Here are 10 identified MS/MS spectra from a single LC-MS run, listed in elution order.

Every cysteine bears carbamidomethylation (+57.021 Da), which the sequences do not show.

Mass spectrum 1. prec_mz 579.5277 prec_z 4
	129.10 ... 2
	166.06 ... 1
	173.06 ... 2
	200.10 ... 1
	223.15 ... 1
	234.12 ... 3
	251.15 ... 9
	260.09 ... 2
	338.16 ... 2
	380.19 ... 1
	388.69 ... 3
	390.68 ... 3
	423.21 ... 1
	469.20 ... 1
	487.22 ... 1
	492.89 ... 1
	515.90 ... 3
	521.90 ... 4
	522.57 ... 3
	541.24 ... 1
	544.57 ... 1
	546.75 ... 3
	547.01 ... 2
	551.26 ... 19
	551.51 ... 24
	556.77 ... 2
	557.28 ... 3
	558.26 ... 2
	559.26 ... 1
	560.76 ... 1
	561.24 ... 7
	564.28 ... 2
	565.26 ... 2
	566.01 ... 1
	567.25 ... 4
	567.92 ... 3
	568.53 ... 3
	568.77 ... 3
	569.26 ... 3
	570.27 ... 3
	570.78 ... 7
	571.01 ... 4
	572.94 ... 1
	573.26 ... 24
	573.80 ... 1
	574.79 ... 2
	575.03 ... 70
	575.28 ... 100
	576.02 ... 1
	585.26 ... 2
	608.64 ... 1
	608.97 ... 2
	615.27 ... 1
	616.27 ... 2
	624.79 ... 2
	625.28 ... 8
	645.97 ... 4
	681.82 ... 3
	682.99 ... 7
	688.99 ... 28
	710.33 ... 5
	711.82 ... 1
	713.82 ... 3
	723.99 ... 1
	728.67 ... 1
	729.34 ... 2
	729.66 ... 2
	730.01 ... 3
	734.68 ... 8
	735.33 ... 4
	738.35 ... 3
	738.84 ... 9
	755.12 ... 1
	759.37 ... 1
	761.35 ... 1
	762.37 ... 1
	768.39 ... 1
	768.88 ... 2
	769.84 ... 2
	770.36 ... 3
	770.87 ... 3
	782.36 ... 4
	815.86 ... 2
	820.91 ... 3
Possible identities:
- IHEGTHTLEKPYECKQCGK (confidence 0.95)
Molecular formula: C98H155N29O32S2
Observed mass: 2314.082 Da
Peak annotations:
575.28,precursor-NH3⁴⁺
575.03,precursor-H2O⁴⁺
688.99,y17³⁺
551.51,y18⁴⁺ 13C
551.26,y18⁴⁺
251.15,b2
734.68,y18³⁺
645.97,y16³⁺
770.36,y12²⁺
388.69,b7²⁺
820.91,y13²⁺
713.82,y11²⁺
390.68,y6²⁺
338.16,b6²⁺
129.10,y1-H2O
585.26,y9²⁺
608.97,b15³⁺ 13C
768.39,b13²⁺
608.64,b15³⁺
573.80,b10²⁺
380.19,b3
223.15,a2
759.37,b13-H2O²⁺

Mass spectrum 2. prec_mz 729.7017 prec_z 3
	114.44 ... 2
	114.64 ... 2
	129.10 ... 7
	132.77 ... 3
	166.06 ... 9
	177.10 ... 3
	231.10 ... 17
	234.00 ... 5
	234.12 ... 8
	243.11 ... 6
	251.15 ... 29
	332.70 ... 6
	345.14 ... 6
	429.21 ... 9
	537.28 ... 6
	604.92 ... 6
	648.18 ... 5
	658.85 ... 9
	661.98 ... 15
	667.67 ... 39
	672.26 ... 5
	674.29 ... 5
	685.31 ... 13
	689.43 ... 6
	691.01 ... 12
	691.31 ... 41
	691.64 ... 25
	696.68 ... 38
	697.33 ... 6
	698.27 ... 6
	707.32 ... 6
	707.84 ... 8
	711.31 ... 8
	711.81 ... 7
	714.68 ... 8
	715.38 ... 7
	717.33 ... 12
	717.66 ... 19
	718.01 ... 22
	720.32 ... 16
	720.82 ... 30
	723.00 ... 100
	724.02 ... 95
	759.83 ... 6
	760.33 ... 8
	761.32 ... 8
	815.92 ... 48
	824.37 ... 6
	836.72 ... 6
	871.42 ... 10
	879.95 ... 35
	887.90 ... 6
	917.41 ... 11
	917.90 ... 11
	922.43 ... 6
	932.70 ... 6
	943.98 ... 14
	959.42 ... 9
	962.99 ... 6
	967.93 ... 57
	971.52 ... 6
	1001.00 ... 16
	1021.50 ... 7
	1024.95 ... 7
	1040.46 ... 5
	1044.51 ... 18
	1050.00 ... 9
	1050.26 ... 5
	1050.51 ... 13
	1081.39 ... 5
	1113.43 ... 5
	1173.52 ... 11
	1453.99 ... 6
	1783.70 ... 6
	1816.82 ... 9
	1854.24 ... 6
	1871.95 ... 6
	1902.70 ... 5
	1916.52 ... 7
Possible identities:
- VSNQQSNLAQHQRVYTGEK (confidence 0.90)
Molecular formula: C91H147N31O32
Observed mass: 2186.083 Da
Peak annotations:
724.02,precursor-NH3³⁺
815.92,y14²⁺
667.67,y17³⁺
696.68,y18³⁺
879.95,y15²⁺
1044.51,y18²⁺
1001.00,y17²⁺
943.98,y16²⁺
871.42,b8
658.85,y11²⁺
429.21,b4
129.10,y1-H2O
715.38,y12²⁺

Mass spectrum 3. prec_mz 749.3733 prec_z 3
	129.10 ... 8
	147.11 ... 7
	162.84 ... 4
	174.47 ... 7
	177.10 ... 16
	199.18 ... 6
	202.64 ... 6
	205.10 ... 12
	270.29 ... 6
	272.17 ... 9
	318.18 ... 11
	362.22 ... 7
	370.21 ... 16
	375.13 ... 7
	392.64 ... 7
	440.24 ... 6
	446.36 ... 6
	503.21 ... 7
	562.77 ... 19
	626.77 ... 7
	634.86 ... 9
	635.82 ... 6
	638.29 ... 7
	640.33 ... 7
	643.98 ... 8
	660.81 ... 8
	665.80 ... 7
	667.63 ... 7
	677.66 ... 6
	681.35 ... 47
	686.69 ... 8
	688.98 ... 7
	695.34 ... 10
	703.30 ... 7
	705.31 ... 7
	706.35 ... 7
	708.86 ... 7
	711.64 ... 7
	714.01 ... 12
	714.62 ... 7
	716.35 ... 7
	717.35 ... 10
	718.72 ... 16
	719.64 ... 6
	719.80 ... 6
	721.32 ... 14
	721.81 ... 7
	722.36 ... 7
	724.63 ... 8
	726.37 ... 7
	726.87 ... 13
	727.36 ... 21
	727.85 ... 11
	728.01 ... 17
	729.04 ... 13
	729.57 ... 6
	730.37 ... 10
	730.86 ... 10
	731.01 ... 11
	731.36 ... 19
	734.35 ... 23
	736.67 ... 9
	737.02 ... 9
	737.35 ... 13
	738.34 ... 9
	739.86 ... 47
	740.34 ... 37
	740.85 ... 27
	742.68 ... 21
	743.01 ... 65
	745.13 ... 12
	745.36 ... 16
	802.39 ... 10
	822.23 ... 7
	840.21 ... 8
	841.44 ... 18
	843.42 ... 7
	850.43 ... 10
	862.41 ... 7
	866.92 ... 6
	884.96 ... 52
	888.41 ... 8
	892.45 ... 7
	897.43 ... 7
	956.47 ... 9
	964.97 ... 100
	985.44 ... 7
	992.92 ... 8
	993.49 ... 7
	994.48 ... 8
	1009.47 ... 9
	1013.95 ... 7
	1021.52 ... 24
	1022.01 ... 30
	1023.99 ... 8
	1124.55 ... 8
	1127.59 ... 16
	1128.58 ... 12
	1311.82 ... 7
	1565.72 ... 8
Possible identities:
- GFICSSNLYIHQRVHTGEK (confidence 0.90)
Molecular formula: C98H152N30O29S
Observed mass: 2245.098 Da
Peak annotations:
964.97,y16²⁺
884.96,y15²⁺
681.35,y17³⁺
1021.52,y17²⁺
841.44,y14²⁺
177.10,a2
205.10,b2
318.18,b3
730.37,y18³⁺
956.47,y16-NH3²⁺
129.10,y1-H2O
638.29,b11-NH3²⁺
147.11,y1

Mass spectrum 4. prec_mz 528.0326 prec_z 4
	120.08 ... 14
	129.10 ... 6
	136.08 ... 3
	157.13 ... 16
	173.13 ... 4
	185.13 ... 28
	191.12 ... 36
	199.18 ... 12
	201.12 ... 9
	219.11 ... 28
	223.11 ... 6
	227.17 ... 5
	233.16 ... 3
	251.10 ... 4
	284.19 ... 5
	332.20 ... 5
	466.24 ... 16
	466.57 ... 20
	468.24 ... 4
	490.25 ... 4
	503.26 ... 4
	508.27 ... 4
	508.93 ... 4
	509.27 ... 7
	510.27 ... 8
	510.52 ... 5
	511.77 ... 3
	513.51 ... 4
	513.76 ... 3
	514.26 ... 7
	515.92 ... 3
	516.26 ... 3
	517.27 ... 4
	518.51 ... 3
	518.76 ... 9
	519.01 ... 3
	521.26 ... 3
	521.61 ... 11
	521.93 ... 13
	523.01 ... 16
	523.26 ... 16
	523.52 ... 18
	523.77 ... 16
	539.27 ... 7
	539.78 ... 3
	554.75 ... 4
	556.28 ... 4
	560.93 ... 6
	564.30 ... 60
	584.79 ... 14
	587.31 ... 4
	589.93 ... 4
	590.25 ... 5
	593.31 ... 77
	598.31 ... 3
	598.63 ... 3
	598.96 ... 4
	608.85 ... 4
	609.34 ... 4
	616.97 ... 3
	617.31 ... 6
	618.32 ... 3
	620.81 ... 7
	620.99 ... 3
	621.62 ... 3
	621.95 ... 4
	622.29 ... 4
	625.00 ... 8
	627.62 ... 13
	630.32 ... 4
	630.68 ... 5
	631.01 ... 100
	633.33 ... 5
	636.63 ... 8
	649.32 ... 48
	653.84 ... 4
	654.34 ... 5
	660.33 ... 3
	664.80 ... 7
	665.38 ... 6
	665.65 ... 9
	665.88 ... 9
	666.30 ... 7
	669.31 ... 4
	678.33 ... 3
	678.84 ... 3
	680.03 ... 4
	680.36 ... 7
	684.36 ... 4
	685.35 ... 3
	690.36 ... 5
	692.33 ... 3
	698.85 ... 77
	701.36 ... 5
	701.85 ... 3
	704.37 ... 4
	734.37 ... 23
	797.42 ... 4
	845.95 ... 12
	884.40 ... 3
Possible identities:
- AFISPSSLSRHEIIHTGEK (confidence 0.90)
Molecular formula: C93H149N27O29
Observed mass: 2108.101 Da
Peak annotations:
631.01,y17³⁺
593.31,y16³⁺
564.30,y15³⁺
191.12,a2
219.11,b2
120.08,imm(F)
845.95,y15²⁺
510.27,y18⁴⁺
680.36,y18³⁺ 13C
129.10,y1-H2O
332.20,b3
510.52,y18⁴⁺ 13C
704.37,b13-H2O²⁺
680.03,y18³⁺
797.42,y14²⁺

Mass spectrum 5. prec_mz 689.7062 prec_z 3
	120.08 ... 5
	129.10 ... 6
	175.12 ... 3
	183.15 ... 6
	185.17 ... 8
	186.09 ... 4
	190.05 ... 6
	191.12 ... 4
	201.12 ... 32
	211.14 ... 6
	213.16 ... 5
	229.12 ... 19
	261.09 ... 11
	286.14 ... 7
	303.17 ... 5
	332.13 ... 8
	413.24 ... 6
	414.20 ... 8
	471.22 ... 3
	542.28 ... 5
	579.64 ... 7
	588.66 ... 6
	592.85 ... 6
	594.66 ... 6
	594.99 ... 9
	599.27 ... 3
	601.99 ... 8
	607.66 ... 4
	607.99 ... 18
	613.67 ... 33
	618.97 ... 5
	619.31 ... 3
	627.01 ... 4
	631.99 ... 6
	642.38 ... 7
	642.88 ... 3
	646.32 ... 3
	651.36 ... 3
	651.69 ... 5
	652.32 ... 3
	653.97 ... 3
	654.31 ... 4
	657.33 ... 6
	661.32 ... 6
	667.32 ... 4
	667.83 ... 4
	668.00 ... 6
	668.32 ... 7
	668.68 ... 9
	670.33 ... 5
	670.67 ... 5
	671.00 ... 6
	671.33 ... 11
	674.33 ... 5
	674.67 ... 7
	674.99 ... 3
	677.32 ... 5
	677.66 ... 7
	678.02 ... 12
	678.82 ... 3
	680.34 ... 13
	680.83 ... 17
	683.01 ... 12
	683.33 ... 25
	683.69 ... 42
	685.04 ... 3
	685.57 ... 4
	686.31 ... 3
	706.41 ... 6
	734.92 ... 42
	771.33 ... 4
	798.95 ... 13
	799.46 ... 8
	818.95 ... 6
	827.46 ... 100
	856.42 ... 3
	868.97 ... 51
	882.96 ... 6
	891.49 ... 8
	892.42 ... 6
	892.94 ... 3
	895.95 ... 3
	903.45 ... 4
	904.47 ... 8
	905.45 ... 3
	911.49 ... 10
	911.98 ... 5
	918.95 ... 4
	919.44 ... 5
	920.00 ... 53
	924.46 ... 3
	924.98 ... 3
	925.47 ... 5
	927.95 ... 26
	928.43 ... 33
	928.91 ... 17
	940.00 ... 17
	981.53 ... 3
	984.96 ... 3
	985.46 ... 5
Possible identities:
- DLGQGQGQVQVQNGTLRIR (confidence 0.99)
Molecular formula: C85H147N31O29
Observed mass: 2066.097 Da
Peak annotations:
827.46,y15²⁺
920.00,y17²⁺
734.92,y13²⁺
683.69,precursor-H2O³⁺
613.67,y17³⁺
201.12,a2
229.12,b2
798.95,y14²⁺
911.49,y17-NH3²⁺
594.99,y16³⁺ 13C
891.49,y16²⁺
414.20,b4
642.38,y11²⁺
286.14,b3
594.66,y16³⁺
882.96,y16-NH3²⁺
592.85,y10²⁺
818.95,y15-NH3²⁺
706.41,y12²⁺
651.69,y18³⁺ 13C
599.27,b6
175.12,y1
651.36,y18³⁺
471.22,b5

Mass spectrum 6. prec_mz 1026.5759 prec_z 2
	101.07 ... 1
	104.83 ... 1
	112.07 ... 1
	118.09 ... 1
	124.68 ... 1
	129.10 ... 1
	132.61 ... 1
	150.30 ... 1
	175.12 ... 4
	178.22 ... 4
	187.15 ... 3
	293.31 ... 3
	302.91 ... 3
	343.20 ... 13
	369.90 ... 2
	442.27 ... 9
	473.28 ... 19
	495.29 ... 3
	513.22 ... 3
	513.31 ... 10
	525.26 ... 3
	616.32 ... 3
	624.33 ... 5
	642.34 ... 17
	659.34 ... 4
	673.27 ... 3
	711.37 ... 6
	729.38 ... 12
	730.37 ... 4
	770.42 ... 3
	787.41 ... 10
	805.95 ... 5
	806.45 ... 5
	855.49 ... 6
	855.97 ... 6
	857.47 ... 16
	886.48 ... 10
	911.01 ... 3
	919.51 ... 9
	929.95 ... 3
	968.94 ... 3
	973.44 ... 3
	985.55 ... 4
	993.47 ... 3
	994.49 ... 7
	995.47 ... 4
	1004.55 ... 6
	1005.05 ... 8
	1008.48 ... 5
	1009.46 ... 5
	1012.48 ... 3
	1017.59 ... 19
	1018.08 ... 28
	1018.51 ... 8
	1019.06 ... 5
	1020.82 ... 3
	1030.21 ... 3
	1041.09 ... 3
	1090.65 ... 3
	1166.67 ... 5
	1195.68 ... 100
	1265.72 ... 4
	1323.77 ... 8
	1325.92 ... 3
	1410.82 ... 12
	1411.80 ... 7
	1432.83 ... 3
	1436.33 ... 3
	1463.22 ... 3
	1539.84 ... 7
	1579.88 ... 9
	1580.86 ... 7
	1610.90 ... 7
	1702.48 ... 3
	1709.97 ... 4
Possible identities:
- TLQVAESKPLVVQADAVQR (confidence 0.99)
Molecular formula: C89H154N26O29
Observed mass: 2051.137 Da
Peak annotations:
1195.68,y11
1018.08,precursor-NH3²⁺
473.28,y4
642.34,b6
857.47,b8
343.20,b3
729.38,b7
1410.82,y13
886.48,y8
513.31,b5
787.41,y7
1579.88,b15
919.51,y17²⁺
442.27,b4
1323.77,y12
1610.90,y15
1539.84,y14
855.49,y16²⁺
711.37,b7-H2O
806.45,y15²⁺ 13C
624.33,b6-H2O
805.95,y15²⁺
1166.67,b11
175.12,y1
1709.97,y16
659.34,y6
985.55,y9
770.42,y14²⁺
187.15,a2
495.29,b5-H2O
911.01,y17-NH3²⁺
101.07,imm(Q)

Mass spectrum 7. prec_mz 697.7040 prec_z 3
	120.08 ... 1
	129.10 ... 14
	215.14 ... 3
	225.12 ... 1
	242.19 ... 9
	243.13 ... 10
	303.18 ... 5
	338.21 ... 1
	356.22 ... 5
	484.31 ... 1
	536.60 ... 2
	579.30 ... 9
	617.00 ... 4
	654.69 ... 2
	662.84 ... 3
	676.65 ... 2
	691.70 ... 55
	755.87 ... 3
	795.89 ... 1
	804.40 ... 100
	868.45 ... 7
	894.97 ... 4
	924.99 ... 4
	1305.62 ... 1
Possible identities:
- ELLKPGEYGVFAARAGEQR (confidence 0.90)
Molecular formula: C93H147N27O28
Observed mass: 2090.090 Da
Peak annotations:
804.40,y15²⁺
691.70,precursor-H2O³⁺
243.13,b2
579.30,y16³⁺
242.19,int. LK
868.45,y16²⁺
303.18,y2
356.22,b3
924.99,y17²⁺
894.97,b17²⁺
617.00,y17³⁺
215.14,a2
662.84,y12²⁺
755.87,y14²⁺
654.69,y18³⁺
225.12,b2-H2O
484.31,b4
795.89,y15-NH3²⁺
120.08,imm(F)
338.21,b3-H2O

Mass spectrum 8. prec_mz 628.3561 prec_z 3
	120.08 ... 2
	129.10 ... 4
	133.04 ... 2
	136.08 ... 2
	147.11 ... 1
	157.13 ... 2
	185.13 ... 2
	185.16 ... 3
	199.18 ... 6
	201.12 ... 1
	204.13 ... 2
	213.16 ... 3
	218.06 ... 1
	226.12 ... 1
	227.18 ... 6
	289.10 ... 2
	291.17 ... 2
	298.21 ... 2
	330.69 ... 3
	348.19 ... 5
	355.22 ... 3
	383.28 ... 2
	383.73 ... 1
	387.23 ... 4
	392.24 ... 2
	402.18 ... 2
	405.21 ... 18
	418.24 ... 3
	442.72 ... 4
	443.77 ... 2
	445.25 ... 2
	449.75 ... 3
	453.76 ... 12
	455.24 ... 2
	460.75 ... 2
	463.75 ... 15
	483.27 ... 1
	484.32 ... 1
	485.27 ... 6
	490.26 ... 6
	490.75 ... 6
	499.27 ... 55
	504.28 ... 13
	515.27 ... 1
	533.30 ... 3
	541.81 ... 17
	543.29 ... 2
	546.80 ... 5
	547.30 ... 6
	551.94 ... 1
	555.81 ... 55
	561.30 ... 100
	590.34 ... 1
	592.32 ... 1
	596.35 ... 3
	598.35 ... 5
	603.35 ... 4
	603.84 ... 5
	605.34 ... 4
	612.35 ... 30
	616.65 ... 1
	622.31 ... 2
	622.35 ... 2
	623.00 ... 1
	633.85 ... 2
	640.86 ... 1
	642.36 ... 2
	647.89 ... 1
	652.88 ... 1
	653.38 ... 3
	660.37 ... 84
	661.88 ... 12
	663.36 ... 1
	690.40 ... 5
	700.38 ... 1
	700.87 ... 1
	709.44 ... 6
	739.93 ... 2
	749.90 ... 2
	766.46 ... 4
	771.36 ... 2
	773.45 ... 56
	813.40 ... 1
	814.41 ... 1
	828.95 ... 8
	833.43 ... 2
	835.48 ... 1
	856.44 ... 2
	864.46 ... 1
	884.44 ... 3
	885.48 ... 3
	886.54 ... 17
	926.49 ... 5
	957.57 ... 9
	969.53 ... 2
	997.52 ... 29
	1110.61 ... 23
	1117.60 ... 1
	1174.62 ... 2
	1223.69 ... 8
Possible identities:
- ILRTPQGCALLVGVGGSGK (confidence 0.99)
Molecular formula: C81H143N25O24S
Observed mass: 1882.046 Da
Peak annotations:
561.30,y7
660.37,y8
773.45,y9
555.81,b10²⁺
499.27,b9²⁺
612.35,b11²⁺
997.52,b9
1110.61,b10
405.21,y5
886.54,y10
463.75,b8²⁺
504.28,y6
661.88,b12²⁺
957.57,y11
1223.69,b11
828.95,y17²⁺
199.18,a2
709.44,b6
490.75,b9-NH3²⁺
227.18,b2
547.30,b10-NH3²⁺
490.26,b9-H2O²⁺
603.84,b11-NH3²⁺
546.80,b10-H2O²⁺
348.19,y4
690.40,b13²⁺
926.49,b8
766.46,b7
129.10,y1-H2O
603.35,b11-H2O²⁺
387.23,y9²⁺
185.16,int. LV-CO
355.22,b6²⁺
330.69,y8²⁺
653.38,b12-NH3²⁺
885.48,y18²⁺
213.16,int. LV
543.29,y7-H2O
291.17,y3
289.10,int. GCA
1174.62,y13
383.28,b3
739.93,b14²⁺
622.35,precursor-H2O³⁺
133.04,imm(C(cam))
455.24,b8-NH3²⁺
969.53,a9
185.13,int. AL
204.13,y2
298.21,int. ALL
443.77,y10²⁺
402.18,int. GCAL
157.13,int. AL-CO
642.36,y8-H2O
652.88,b12-H2O²⁺
147.11,y1
383.73,b7²⁺
484.32,b4
218.06,int. GC
226.12,int. PQ
700.38,y15²⁺
483.27,int. RTPQ
1117.60,y12

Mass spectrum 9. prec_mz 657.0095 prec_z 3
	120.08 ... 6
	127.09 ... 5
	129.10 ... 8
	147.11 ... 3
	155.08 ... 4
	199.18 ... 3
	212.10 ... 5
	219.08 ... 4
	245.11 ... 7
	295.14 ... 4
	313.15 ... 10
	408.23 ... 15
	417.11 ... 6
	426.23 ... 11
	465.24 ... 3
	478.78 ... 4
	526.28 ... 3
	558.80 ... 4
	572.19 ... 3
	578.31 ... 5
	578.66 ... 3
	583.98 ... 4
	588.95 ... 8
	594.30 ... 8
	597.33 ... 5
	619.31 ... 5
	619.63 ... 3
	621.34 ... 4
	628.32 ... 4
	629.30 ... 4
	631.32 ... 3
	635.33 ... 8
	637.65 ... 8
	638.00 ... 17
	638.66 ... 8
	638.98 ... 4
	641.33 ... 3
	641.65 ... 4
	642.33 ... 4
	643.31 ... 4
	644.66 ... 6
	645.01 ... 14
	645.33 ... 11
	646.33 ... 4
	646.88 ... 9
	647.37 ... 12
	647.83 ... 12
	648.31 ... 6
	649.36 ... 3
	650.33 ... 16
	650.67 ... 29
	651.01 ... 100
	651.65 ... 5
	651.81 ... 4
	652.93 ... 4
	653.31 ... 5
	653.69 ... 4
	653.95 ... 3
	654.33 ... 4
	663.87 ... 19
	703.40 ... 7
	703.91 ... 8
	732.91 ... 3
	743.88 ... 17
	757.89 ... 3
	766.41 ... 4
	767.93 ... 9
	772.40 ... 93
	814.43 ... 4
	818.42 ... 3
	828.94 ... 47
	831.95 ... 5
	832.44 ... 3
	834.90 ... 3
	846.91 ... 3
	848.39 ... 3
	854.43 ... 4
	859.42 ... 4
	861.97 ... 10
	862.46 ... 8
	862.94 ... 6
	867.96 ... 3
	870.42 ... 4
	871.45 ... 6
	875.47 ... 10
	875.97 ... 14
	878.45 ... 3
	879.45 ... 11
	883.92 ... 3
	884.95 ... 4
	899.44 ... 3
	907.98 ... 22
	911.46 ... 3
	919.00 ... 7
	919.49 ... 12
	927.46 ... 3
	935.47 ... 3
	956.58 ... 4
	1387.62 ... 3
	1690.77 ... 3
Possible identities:
- GPGTLGCPLCPKAFPLQR (confidence 0.90)
Molecular formula: C87H141N25O23S2
Observed mass: 1968.007 Da
Peak annotations:
651.01,precursor-H2O³⁺
772.40,y13²⁺
828.94,y14²⁺
907.98,y16²⁺
663.87,y11²⁺
743.88,y12²⁺
408.23,b5-H2O
426.23,b5
879.45,y15²⁺
313.15,b4
120.08,imm(F)
127.09,a2
212.10,b3
478.78,y8²⁺
646.33,b13-H2O²⁺
295.14,b4-H2O
558.80,y9²⁺
956.58,y8
155.08,b2
465.24,b6-H2O

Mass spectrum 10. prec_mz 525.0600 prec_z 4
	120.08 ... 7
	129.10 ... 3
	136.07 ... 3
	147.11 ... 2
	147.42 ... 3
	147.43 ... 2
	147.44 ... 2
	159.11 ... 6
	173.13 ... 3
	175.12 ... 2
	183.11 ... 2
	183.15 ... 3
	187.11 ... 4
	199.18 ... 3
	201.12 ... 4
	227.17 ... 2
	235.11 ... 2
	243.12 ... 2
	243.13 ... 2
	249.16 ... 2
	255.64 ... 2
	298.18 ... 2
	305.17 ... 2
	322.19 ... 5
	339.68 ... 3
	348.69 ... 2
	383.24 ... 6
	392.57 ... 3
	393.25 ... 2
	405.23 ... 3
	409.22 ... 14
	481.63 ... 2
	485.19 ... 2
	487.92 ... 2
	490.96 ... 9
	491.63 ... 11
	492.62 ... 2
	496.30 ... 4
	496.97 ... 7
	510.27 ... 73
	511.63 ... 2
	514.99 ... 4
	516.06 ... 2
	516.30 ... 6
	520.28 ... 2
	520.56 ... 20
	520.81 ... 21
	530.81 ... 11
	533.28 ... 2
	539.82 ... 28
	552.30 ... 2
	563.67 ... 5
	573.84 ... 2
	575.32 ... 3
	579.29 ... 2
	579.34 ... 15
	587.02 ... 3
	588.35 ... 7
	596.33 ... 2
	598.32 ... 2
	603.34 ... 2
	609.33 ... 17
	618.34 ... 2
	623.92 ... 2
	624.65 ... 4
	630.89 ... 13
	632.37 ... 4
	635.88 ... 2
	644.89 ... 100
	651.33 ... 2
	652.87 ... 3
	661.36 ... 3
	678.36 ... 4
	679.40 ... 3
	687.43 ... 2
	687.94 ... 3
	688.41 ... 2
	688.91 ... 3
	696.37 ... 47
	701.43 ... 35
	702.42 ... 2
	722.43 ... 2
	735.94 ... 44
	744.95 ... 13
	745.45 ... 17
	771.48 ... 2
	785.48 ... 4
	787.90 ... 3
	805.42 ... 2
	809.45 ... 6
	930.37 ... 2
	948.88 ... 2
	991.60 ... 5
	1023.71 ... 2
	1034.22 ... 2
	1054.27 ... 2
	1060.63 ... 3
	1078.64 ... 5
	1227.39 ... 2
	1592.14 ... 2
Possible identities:
- LALSRHSLLSPLLSVTSFR (confidence 0.99)
Molecular formula: C95H161N27O26
Observed mass: 2096.211 Da
Peak annotations:
644.89,b12²⁺
510.27,y4
696.37,y6
735.94,b14-H2O²⁺
701.43,b13²⁺
539.82,b10²⁺
520.81,precursor-NH3⁴⁺
520.56,precursor-H2O⁴⁺
609.33,y5
745.45,b14²⁺ 13C
579.34,b11-H2O²⁺
409.22,y3
744.95,b14²⁺
530.81,b10-H2O²⁺
120.08,imm(F)
588.35,b11²⁺
496.97,b14³⁺
809.45,y7
159.11,int. SV-CO
563.67,b16³⁺
1078.64,b10
991.60,b9
322.19,y2
678.36,y6-H2O
496.30,b9²⁺
785.48,b15-H2O²⁺
187.11,int. SV
201.12,int. LS
339.68,y6-H2O²⁺
199.18,int. LL-CO
173.13,int. LS-CO
405.23,y7²⁺
392.57,b11³⁺
1060.63,b10-H2O
305.17,y5²⁺
175.12,y1
635.88,b12-H2O²⁺
183.11,int. LS-H2O
255.64,y4²⁺
227.17,int. LL
348.69,y6²⁺
235.11,int. SF
298.18,int. LSP

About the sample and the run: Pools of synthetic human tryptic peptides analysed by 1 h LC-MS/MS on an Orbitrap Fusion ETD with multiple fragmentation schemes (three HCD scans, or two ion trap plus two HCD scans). The sample: run type: standard. Note that fragmentation was by HCD. Sample: chemically synthesised peptides.